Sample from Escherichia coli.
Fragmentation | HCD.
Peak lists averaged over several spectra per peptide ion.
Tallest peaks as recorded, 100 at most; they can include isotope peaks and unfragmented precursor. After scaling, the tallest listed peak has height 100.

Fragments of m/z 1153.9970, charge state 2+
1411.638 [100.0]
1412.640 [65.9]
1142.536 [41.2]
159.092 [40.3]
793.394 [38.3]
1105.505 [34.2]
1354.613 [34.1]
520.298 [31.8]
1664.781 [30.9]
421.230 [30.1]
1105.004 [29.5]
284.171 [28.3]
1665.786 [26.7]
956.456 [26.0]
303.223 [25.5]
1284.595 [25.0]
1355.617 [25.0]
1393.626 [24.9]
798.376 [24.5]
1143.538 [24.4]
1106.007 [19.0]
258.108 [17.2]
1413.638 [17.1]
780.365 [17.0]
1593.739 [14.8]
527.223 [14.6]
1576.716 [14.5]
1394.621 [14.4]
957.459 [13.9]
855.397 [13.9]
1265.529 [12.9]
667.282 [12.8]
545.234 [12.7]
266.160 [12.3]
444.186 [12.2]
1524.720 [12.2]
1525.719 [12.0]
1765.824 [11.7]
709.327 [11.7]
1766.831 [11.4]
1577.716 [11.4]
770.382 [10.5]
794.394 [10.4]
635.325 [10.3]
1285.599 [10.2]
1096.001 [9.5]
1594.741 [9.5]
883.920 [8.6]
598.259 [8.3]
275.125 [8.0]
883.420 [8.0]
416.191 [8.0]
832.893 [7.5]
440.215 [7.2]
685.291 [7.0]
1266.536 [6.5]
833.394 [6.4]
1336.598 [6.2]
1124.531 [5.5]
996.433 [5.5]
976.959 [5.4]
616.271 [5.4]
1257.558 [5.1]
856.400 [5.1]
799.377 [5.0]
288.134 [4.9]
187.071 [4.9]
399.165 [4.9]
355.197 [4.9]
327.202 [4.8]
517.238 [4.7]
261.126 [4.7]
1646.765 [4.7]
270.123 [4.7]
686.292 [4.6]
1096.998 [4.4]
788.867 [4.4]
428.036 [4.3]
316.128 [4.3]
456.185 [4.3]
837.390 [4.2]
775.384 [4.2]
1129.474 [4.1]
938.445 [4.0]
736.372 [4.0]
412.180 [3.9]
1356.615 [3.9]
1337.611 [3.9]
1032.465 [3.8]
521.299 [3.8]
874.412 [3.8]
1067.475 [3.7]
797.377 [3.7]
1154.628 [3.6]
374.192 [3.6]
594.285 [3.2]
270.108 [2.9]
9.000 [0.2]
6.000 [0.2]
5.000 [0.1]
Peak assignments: y2 +HK at 284.171, y3 +H at 421.230, y4 +V at 520.298, y5 +D at 635.325, y6 +T at 736.372, y7 +G at 793.394, y8 +Y at 956.456, y9 +W at 1142.536, y10 +D at 1257.558, y11 +P at 1354.613, y12 +G at 1411.638, y13 +I at 1524.720, b3 +AGE at 258.108, b4 +W at 444.186, b5 +T at 545.234, b6 +A at 616.271, y2-H2O at 266.160, y7-H2O at 775.384, y8-H2O at 938.445, y9-H2O at 1124.531, y11-H2O at 1336.598, y12-H2O at 1393.626, y14-H3PO4 at 1593.739, y14-H3PO4^2 at 797.377, y15-H3PO4 at 1664.781, y15-H3PO4^2 at 832.893, y16-H3PO4 at 1765.824, y16-H3PO4^2 at 883.420, b5-H2O at 527.223, b6-H2O at 598.259, b7-H3PO4 at 685.291, b8-H3PO4 at 798.376, b9-H3PO4 at 855.397, b11-H3PO4 at 1067.475, a4 at 416.191, a5 at 517.238, parent-H3PO4^2 at 1105.004, GE internal at 187.071, GPD internal at 270.108, WT-H2O internal at 270.123, HH internal at 275.125, WT internal at 288.134, EW internal at 316.128, VHH internal at 374.192, PDW internal at 399.165, GPDW internal at 456.185, imm(W) at 159.092, y4 iso1 at 521.299, b7-H3PO4 iso1 at 686.292, y7 iso1 at 794.394, b8-H3PO4 iso1 at 799.377, y15-H3PO4^2 iso1 at 833.394, b9-H3PO4 iso1 at 856.400, y16-H3PO4^2 iso1 at 883.920, y8 iso1 at 957.459, parent-H3PO4^2 iso1 at 1105.505, parent-H3PO4^2 iso2 at 1106.007, y9 iso1 at 1143.538, y11-H2O iso1 at 1337.611, y11 iso1 at 1355.617, y11 iso2 at 1356.615, y12-H2O iso1 at 1394.621, y12 iso1 at 1412.640, y12 iso2 at 1413.638, y13 iso1 at 1525.719, y14-H3PO4 iso1 at 1594.741, y15-H3PO4 iso1 at 1665.786, y16-H3PO4 iso1 at 1766.831
Sequences that fit:
- AGEWTAS[+79.9663]IGPDWYGTDVHHK | 99%
Modifications: phosphorylation on S7; Elemental formula: C101H140N27O34P; Theoretical neutral mass: 2305.9794 Da; Share of listed intensity explained: 81%; Backbone bonds with an ion: 16 of 19; Taxon: Escherichia coli; Order not shown by the fragments: A1-E3, H19-K20